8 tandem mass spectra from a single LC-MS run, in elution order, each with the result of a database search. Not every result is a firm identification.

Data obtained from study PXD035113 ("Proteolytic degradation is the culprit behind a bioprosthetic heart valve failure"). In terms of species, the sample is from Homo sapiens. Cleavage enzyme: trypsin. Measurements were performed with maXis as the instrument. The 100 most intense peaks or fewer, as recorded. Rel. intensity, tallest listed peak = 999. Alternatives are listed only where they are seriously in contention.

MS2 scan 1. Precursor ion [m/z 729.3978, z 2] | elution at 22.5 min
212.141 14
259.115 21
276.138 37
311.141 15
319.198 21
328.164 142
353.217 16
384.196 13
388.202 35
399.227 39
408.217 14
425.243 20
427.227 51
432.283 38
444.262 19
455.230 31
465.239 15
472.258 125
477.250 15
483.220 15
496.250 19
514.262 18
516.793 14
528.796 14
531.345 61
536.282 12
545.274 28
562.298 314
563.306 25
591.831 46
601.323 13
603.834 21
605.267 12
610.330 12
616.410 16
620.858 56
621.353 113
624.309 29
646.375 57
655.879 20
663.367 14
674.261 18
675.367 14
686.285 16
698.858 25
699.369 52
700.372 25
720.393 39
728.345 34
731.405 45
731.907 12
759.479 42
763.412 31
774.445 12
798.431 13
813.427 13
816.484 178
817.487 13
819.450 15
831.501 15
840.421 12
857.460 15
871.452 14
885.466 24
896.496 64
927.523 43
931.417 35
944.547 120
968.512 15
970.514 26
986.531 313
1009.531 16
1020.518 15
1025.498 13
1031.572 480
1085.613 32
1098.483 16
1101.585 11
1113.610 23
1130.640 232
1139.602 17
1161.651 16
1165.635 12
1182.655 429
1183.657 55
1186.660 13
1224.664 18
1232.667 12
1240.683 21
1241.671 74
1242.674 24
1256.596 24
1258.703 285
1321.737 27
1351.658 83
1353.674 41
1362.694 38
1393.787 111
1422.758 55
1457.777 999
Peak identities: none
Suggested sequence: unknown

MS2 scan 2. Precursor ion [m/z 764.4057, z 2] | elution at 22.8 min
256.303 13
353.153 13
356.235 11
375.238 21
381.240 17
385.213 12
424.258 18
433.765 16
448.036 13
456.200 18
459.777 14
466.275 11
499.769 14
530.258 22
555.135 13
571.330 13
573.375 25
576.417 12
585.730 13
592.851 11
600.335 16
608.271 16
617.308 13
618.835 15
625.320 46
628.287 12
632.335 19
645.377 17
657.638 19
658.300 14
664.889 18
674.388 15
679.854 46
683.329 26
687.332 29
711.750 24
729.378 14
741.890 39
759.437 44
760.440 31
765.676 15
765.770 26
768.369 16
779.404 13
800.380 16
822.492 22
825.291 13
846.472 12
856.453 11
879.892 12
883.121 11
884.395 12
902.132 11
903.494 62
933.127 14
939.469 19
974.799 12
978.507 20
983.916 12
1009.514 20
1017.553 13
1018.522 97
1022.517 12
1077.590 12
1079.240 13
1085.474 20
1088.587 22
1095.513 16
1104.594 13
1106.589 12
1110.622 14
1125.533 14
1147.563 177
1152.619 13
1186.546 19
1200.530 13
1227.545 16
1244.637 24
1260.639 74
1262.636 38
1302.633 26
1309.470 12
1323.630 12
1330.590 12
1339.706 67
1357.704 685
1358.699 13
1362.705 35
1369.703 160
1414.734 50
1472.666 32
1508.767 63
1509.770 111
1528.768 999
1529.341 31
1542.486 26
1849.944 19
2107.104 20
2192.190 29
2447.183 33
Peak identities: none
Suggested sequence: not identified

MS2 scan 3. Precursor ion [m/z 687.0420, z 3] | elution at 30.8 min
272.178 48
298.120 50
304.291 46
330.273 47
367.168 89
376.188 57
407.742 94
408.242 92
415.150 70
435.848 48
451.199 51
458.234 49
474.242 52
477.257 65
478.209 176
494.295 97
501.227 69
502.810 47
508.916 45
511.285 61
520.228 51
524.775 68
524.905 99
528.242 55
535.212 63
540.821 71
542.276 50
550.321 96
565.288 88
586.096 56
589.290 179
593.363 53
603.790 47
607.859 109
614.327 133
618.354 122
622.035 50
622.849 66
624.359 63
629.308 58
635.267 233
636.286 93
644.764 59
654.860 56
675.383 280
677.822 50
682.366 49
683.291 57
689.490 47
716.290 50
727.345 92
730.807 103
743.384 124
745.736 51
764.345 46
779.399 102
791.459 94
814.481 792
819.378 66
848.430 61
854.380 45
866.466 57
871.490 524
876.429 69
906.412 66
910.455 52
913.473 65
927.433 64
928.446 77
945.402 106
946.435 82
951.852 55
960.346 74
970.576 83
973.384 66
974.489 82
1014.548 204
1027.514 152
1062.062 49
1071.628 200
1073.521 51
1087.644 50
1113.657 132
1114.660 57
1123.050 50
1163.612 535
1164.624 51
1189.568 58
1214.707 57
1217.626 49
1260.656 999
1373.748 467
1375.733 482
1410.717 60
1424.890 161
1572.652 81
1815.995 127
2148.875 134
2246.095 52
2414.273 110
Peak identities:
- y7++, 407.742
- y7++ M+1, 408.242
- y11++, 607.859
- y5, 618.354
- b5, 635.267
- y7, 814.481
- b8-H2O, 928.446
- b8, 946.435
- b9-H2O, 1027.514
- y10, 1113.657
- y10 M+1, 1114.660
- y11, 1214.707
Suggested sequence: (cam)-LFDSDPITVTVPVEVSRK (speculative) / LFDSD(cam)PITVTVPVEVSRK (speculative)
Localization is not certain.

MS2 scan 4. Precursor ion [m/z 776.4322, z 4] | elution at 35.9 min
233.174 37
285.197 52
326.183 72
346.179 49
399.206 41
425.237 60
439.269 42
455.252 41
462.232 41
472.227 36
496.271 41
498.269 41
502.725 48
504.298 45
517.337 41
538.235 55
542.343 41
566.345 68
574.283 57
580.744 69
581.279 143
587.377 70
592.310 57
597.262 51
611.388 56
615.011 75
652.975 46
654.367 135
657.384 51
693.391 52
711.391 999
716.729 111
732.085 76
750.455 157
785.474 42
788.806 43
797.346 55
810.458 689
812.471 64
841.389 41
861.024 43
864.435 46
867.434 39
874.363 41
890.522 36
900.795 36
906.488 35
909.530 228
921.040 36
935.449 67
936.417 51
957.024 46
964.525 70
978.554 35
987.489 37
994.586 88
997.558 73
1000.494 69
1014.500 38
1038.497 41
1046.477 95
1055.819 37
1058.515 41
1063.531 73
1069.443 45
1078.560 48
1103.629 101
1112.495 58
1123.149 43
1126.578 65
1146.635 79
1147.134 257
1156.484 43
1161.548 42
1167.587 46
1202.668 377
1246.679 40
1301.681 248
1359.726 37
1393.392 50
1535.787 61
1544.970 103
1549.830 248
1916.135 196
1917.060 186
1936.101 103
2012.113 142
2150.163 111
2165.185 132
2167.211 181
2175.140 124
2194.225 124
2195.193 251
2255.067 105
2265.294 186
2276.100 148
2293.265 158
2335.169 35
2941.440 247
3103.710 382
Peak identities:
- y3, 399.206
- y4, 498.269
- y6, 654.367
- y7-H2O, 693.391
- y7, 711.391
- b7, 750.455
- y8, 810.458
- y9, 909.530
- b9, 994.586
- b20++, 1147.134
- b11, 1202.668
- y23-NH3++, 1246.679
- b19, 2194.225
- b20, 2293.265
Suggested sequence: QVRPIVGPFHAVLKLEMN(deam)YVVGGVVSHR (fair) / QVRPIVGPFHAVLKLEMNYVVGGVVSHR with an M+1 precursor (speculative)
Protein match: Fibulin-1 (FBLN1, P23142)

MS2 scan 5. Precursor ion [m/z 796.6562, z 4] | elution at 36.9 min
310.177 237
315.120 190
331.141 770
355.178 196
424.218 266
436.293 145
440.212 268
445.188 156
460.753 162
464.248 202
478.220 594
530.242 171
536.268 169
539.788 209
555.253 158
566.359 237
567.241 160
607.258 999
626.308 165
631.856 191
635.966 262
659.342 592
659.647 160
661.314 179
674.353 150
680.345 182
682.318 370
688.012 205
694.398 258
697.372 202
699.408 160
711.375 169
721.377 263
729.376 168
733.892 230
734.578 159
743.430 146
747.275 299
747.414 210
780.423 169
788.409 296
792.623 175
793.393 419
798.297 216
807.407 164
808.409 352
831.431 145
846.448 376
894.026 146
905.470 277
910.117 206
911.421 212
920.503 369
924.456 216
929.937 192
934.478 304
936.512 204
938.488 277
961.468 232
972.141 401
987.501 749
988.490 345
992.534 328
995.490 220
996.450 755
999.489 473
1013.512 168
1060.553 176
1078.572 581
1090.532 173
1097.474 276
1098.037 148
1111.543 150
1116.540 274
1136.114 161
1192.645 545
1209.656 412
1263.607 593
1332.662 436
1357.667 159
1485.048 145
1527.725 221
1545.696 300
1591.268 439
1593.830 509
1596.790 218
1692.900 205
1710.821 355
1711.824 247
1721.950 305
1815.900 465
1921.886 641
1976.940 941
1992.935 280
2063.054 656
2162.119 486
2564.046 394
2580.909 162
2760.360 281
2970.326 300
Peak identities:
- b4-NH3, 440.212
- y8++, 460.753
- b9++, 464.248
- y10++, 539.788
- y12++, 631.856
- y13-NH3++, 680.345
- y7, 807.407
- y8, 920.503
- b18++, 961.468
- y10-H2O, 1060.553
- y10, 1078.572
- y24-NH3++, 1263.607
- b16, 1710.821
- b16 M+1, 1711.824
- b18, 1921.886
- b19, 1992.935
Suggested sequence: K(carb)VADALTNAVAHVDDM(ox)PNALSALSDLHAHK (speculative) / (carb)-KVADALTNAVAHVDDM(ox)PNALSALSDLHAHK (speculative)
Localization is not certain.

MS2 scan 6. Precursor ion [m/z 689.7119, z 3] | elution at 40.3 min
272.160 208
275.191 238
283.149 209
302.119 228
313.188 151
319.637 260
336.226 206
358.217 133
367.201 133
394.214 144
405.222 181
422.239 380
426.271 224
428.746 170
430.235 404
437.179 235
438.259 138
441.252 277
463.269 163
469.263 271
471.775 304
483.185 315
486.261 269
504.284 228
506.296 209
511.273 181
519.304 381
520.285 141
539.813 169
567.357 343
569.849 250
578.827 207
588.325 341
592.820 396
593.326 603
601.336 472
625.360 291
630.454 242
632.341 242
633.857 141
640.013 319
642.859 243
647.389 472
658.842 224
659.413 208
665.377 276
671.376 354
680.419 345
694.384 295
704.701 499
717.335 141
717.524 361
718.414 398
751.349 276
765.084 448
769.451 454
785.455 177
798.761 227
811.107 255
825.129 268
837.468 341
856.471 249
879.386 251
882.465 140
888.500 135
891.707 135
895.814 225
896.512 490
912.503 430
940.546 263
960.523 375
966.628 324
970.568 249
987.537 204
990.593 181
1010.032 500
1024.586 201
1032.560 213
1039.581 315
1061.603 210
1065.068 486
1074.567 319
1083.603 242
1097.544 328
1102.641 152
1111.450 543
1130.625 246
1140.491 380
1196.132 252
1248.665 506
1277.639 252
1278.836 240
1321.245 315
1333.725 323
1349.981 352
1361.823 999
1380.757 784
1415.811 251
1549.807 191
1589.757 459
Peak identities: none
Suggested sequence: unidentified

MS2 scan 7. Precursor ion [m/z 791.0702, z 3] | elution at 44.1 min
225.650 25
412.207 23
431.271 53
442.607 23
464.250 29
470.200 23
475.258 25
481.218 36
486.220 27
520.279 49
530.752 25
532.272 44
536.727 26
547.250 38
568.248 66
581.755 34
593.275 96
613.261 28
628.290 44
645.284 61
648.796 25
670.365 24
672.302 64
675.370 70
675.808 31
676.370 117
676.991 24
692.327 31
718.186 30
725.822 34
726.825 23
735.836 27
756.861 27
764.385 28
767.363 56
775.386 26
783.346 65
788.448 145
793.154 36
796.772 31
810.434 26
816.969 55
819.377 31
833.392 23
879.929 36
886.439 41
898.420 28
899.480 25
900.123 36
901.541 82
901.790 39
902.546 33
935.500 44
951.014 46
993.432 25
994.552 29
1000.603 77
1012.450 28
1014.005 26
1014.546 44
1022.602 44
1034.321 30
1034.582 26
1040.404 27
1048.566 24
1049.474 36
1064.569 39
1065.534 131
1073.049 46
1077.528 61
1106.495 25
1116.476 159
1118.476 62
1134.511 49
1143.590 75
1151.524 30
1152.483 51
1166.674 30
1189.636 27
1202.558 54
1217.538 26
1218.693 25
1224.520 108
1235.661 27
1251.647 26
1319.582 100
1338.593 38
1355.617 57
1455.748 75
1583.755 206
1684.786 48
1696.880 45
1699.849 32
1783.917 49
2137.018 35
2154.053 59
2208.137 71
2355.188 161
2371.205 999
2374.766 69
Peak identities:
- y4, 475.258
- b10-H2O++, 568.248
- y6, 675.370
- b13++, 735.836
- y7, 788.448
- y8, 901.541
- y8 M+1, 902.546
- y9, 1000.603
- b19++, 1077.528
- y11, 1218.693
- b11, 1224.520
- b14, 1583.755
- b19-NH3, 2137.018
- b19, 2154.053
- precursor, 2371.205
Suggested sequence: NNNEKDMALTAFVLISLQEAK + a sodium ion in place of a proton (+21.982 Da) (site open) (tentative)

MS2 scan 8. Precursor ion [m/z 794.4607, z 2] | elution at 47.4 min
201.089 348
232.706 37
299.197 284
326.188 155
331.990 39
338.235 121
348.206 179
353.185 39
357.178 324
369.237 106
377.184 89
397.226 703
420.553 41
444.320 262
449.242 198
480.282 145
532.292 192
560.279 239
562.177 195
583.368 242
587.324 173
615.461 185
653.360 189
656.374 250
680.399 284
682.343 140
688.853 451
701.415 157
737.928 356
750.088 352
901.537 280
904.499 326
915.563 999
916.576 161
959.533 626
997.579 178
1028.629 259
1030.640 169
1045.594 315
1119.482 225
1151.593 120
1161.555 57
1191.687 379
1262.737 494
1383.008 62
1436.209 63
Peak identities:
- b2, 326.188
- b3, 397.226
- y4, 444.320
- int AYLT, 449.242
- a4, 532.292
- b4, 560.279
- y6, 701.415
- y8, 915.563
- y9, 1028.629
- y10, 1191.687
- y11, 1262.737
Suggested sequence: (+26)-LWAYLTIQELLAK (good)
Protein match: Inter-alpha-trypsin inhibitor heavy chain H1 (ITIH1, P19827)